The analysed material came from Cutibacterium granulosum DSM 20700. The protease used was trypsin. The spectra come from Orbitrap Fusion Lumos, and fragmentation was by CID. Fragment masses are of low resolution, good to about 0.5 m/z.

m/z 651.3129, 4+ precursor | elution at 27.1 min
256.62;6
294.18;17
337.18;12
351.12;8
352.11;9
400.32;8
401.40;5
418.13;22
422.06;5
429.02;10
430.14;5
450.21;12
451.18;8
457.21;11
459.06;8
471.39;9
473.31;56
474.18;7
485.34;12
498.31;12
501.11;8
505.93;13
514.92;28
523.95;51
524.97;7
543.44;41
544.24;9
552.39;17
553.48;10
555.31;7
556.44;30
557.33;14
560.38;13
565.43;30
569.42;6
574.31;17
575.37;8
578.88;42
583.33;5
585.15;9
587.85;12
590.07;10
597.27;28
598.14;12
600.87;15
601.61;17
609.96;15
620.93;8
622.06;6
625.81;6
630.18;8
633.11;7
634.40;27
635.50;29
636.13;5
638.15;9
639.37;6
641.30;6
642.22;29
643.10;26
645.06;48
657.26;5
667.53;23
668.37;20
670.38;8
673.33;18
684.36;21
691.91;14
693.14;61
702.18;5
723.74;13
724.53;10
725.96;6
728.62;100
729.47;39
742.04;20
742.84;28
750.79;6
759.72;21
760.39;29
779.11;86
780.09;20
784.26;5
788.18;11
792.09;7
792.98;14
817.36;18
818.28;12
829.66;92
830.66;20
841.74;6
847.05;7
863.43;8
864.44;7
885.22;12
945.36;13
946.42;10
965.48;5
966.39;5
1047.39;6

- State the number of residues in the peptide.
  Residue count: 25.

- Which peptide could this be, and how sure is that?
  RHYTDSGQTTADLAGSGSLSVADHR - 99%

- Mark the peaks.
    294.18 b2
  337.18 b5(2+)
  457.21 b3
  471.39 y9(2+)
  473.31 b8(2+)
  498.31 y4
  523.95 b9(2+)
  543.44 y11(2+)
  578.88 y12(2+)
  597.27 y5
  598.14 y5 isotope
  609.96 b11(2+)
  635.50 y13(2+)
  667.53 b12(2+)
  673.33 b5
  684.36 y6
  693.14 y14(2+)
  728.62 y15(2+)
  760.39 b6
  779.11 y16(2+)
  788.18 b15(2+)
  817.36 b7
  818.28 b7 isotope
  829.66 y17(2+)
  945.36 b8
  946.42 b8 isotope
  965.48 y20(2+)

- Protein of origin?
  UTP--glucose-1-phosphate uridylyltransferase (L860_09040, A0A9X5R2G1), residues 192 to 216.